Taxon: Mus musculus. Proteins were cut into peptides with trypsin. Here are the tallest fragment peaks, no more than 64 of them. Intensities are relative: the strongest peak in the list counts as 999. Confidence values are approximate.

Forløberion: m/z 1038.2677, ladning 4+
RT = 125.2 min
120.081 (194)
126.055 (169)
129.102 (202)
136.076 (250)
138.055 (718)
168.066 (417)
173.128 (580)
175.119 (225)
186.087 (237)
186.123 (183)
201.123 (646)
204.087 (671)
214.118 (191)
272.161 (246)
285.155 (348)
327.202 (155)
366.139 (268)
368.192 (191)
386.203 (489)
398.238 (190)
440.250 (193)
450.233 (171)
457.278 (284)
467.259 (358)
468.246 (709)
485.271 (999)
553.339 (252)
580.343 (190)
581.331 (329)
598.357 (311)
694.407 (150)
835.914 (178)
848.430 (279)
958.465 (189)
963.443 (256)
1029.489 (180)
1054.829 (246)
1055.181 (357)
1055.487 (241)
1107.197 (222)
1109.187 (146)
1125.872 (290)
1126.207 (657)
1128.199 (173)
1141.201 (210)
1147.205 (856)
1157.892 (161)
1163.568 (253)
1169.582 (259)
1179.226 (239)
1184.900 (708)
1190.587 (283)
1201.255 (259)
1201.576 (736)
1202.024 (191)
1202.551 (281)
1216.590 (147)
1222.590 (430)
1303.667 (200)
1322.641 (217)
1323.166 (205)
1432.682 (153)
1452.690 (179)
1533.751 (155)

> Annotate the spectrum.
485.271 b5, 1147.205 y33^3, 1201.576 y21^2, 468.246 b5-NH3, 1184.900 y34^3, 201.123 b2, 173.128 a2, 386.203 b4, 1222.590 y35^3, 467.259 b5-H2O, 285.155 internal ANV, 581.331 b6-NH3, 598.357 b6, 457.278 a5, 1190.587 y10, 848.430 y7, 963.443 y8, 136.076 immonium Y, 272.161 b3, 1054.829 y30^3, 186.087 internal AN, 175.119 y1, 1322.641 y24^2, 1303.667 y11, 214.118 internal NV, 368.192 b4-H2O, 580.343 b6-H2O, 398.238 internal LANV, 958.465 y17^2, 186.123 internal GK, 835.914 y14^2, 1128.199 y32^3, 327.202 internal NVI, 1533.751 y13, 694.407 b7-NH3, 1109.187 y31^3

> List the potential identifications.
1) SLANVILGGYGTTSTAGGKPM[Oxidation]EISGTHTEINLDNAVEM[Oxidation]IR - near certain

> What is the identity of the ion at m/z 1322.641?
You are looking at y24^2 at m/z 1322.641, which corresponds to the last 24 residues (GGKPMEISGTHTEINLDNAVEMIR), charge 2+.

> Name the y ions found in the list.
y1, y7, y8, y10, y11, y13, y14, y17, y21, y24, y30, y31, y32, y33, y34 and y35.

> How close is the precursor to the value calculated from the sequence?
The calculated m/z equals 1038.2662; accordingly, the error equals +1.4 ppm.

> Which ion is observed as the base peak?
The ion b5 gives the peak at m/z 485.271; it corresponds to the first 5 residues (SLANV), charge 1+.